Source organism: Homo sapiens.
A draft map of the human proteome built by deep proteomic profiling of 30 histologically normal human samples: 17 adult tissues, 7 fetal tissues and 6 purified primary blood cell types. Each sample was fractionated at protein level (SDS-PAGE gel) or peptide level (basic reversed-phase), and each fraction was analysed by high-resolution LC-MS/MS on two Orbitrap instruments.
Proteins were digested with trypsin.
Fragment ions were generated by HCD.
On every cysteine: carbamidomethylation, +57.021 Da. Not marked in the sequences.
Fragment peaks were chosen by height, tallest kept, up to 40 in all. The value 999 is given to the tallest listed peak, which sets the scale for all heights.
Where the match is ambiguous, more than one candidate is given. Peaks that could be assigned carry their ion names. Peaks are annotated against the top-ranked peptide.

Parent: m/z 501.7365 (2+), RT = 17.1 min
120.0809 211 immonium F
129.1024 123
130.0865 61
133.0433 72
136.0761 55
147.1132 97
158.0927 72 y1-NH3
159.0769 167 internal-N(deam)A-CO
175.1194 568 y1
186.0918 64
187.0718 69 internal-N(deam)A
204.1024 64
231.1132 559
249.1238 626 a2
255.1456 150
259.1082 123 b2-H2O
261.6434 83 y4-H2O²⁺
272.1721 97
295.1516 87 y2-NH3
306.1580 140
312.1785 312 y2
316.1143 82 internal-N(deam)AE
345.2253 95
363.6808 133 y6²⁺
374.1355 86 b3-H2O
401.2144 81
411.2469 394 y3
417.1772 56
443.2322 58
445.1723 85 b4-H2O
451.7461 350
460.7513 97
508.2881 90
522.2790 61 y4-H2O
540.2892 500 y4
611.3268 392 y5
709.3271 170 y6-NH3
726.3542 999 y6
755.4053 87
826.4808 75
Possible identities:
1) EFN(deam)AEVHR	0.99
PTMs: deamidation on N3; Elemental formula: C43H63N13O15; Precursor mass error: +1.8 ppm; Source protein: Large ribosomal subunit protein uL18 (RPL5, P46777); Residues: 189-196; Species: Homo sapiens; Precursor neutral mass: 1001.458 Da